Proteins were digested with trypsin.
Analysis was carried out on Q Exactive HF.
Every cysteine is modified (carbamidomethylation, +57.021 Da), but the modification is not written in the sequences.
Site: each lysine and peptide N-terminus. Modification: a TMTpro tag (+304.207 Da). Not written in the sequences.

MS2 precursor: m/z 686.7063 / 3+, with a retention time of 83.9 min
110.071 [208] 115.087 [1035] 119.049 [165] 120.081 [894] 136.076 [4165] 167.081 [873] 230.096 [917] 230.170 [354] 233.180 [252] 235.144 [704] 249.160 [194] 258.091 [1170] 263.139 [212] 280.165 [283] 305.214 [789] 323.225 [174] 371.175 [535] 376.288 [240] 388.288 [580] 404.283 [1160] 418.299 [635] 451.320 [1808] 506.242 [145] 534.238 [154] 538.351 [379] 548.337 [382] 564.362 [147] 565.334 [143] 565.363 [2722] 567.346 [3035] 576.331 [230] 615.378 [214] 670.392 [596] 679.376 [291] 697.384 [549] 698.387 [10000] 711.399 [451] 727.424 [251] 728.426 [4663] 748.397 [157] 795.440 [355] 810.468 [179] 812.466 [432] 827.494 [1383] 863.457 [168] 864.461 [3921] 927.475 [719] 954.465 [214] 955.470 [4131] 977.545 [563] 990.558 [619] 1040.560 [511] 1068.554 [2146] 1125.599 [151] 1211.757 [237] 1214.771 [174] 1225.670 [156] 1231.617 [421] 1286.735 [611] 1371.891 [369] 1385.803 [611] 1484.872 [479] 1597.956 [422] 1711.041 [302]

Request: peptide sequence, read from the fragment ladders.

The neutral mass of the precursor (m/z 686.7063, 3+) is 2057.097 Da.

y ions in order from the C-terminus, measured from water plus a proton (19.018):
y1 451.320: +432.302 = K(+304.21)
y2 565.363: +114.043 = N
y3 728.426: +163.063 = Y
y4 827.494: +99.068 = V
y5 990.558: +163.064 = Y
MH+ minus the last y ion: 1067.55 = an unread stretch

b ladder (N-terminus first), start = proton (1.007):
b1 404.283: +403.276 = V with the terminal +304.21
b2 567.346: +163.063 = Y
b3 698.387: +131.041 = M
b4 795.440: +97.053 = P
b5 955.470: +160.030 = C(+57.02)
b6 1068.554: +113.084 = L/I
b7 1231.617: +163.063 = Y

The match is VYMPCLYVYNK (calculated mass 2057.098 Da). Telling L from I takes more than these masses.

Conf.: very strong
Assigned peaks:
451.320 y1 +K
565.363 y2 +N
728.426 y3 +Y
827.494 y4 +V
990.558 y5 +Y
404.283 b1 +V
567.346 b2 +Y
698.387 b3 +M
795.440 b4 +P
955.470 b5 +C
1068.554 b6 +L
1231.617 b7 +Y
548.337 y2-NH3
711.399 y3-NH3
810.468 y4-NH3
376.288 a1
670.392 a3
927.475 a5
1040.560 a6
230.096 internal PC-CO
235.144 internal YV-CO
258.091 internal PC
263.139 internal YV
371.175 internal PCL
534.238 internal PCLY
136.076 Y immonium
305.214 whole tag